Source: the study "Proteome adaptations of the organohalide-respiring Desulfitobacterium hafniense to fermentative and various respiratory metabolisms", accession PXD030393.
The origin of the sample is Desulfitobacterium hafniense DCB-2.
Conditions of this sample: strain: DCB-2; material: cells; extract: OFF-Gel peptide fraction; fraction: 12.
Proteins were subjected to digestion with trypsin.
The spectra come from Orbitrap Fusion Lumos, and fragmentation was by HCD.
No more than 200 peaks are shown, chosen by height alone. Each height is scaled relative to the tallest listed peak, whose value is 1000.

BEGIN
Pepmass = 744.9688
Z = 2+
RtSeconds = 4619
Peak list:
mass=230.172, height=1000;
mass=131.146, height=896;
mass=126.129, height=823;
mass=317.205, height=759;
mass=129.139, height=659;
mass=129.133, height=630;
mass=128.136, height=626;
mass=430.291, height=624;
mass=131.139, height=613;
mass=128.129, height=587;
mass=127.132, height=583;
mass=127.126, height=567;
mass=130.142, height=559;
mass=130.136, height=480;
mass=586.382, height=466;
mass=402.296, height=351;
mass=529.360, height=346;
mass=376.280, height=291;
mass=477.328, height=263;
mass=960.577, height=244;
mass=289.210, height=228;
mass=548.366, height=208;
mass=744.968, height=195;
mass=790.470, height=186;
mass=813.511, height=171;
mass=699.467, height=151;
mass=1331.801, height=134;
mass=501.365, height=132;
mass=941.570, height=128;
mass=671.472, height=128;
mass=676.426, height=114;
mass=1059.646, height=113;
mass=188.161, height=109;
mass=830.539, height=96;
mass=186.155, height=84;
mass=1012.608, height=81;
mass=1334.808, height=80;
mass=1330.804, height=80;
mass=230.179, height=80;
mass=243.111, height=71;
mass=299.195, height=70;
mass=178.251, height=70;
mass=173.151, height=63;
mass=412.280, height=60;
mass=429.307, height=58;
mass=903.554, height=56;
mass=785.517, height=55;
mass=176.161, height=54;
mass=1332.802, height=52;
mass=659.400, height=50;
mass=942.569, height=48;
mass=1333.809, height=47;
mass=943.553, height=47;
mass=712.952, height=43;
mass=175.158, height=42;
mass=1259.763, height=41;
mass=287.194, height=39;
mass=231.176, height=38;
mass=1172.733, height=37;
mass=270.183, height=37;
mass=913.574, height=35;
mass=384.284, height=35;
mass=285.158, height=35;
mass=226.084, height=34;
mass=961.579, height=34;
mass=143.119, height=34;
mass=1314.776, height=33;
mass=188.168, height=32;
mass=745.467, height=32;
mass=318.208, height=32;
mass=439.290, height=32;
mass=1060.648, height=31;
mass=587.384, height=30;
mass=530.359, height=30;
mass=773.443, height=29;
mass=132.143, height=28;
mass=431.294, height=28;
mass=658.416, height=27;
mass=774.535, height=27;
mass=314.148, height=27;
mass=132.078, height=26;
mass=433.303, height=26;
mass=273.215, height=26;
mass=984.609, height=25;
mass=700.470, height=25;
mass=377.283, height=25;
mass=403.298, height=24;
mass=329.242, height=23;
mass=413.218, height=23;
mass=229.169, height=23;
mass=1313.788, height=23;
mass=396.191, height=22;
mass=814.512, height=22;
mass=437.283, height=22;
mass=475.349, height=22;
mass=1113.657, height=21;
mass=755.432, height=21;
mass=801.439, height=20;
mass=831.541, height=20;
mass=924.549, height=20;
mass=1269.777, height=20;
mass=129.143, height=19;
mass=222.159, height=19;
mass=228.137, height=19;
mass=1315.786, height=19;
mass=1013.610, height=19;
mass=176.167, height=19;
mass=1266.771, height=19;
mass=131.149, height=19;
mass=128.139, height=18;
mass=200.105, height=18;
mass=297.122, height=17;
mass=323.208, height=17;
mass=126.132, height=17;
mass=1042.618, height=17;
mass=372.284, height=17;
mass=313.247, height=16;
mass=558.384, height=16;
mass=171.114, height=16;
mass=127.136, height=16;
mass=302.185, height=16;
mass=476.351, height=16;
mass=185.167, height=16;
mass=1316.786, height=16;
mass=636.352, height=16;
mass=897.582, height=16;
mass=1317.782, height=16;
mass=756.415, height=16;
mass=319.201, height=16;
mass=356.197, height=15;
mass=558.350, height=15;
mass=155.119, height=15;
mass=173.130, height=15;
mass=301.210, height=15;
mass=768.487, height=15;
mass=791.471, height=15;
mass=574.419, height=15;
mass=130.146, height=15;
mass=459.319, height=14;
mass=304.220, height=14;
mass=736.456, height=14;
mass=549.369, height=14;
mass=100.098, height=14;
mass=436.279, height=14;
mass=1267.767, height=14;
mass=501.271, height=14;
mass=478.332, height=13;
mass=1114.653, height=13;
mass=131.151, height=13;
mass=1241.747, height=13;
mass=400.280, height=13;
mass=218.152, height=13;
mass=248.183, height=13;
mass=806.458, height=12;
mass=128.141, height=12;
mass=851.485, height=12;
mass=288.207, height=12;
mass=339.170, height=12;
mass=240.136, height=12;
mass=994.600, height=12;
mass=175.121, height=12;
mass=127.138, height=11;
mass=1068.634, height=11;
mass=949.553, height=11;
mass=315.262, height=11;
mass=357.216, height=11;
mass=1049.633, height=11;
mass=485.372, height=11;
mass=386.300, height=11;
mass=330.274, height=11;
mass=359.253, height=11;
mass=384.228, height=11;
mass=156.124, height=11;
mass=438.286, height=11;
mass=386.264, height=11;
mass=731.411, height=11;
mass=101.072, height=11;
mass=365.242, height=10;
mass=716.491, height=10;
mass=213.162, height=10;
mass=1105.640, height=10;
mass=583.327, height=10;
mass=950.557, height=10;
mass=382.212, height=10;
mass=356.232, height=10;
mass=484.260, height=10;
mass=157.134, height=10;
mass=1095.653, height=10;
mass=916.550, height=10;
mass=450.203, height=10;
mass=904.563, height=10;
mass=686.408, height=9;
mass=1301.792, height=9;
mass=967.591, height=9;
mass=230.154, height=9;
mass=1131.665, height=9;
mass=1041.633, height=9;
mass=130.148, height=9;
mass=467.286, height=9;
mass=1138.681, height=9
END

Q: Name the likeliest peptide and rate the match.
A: [TMT6plex]-SIVGLNQATK[TMT6plex], probability 0.99

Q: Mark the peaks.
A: 230.172 is whole tag, 131.146 is tag reporter, 126.129 is tag reporter, 317.205 is b1, 129.139 is tag reporter, 129.133 is tag reporter, 128.136 is tag reporter, 430.291 is b2, 131.139 is tag reporter, 128.129 is tag reporter, 127.132 is tag reporter, 127.126 is tag reporter, 130.142 is tag reporter, 130.136 is tag reporter, 586.382 is b4, 402.296 is a2, 529.360 is b3, 376.280 is y1, 477.328 is y2, 960.577 is y7, 289.210 is a1, 548.366 is y3, 744.968 is p(2+), 790.470 is y5, 813.511 is b6, 699.467 is b5, 501.365 is a3, 941.570 is b7, 671.472 is a5, 676.426 is y4, 1059.646 is y8, 1012.608 is b8, 243.111 is int. NQ, 412.280 is b2-H2O, 903.554 is y6, 785.517 is a6, 659.400 is y4-NH3, 942.569 is b7 isotope, 943.553 is y7-NH3, 231.176 is whole tag isotope, 1172.733 is y9, 270.183 is int. IVG, 913.574 is a7, 285.158 is int. GLN, 961.579 is y7 isotope, 143.119 is int. GL-CO, 745.467 is p(2+) isotope, 318.208 is b1 isotope, 1060.648 is y8 isotope, 587.384 is b4 isotope, 530.359 is y3-H2O, 773.443 is y5-NH3, 431.294 is b2 isotope, 658.416 is y4-H2O, 314.148 is int. NQA, 984.609 is a8, 700.470 is b5 isotope, 377.283 is y1 isotope, 403.298 is a2 isotope, 413.218 is int. GLNQ, 814.512 is b6 isotope, 1113.657 is b9, 924.549 is b7-NH3, 129.143 is tag reporter, 228.137 is int. LN, 1013.610 is b8 isotope, 131.149 is tag reporter, 128.139 is tag reporter, 200.105 is int. QA, 126.132 is tag reporter, 1042.618 is y8-NH3, 558.384 is a4, 171.114 is int. GL, 127.136 is tag reporter, 185.167 is int. IV-CO, 356.197 is int. LNQ, 791.471 is y5 isotope, 130.146 is tag reporter, 459.319 is y2-H2O, 736.456 is p-NH3(2+), 549.369 is y3 isotope, 478.332 is y2 isotope, 1114.653 is b9 isotope, 131.151 is tag reporter, 128.141 is tag reporter, 994.600 is b8-H2O, 127.138 is tag reporter, 359.253 is y1-NH3, 384.228 is int. VGLN, 101.072 is immonium Q, 213.162 is int. IV, 1095.653 is b9-H2O, 904.563 is y6 isotope, 1041.633 is y8-H2O, 130.148 is tag reporter

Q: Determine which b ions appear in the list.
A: b1, b2, b3, b4, b5, b6, b7, b8 and b9.

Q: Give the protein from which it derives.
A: ABC transporter related (Dhaf_2999, B8FYU9), residues 48 to 57.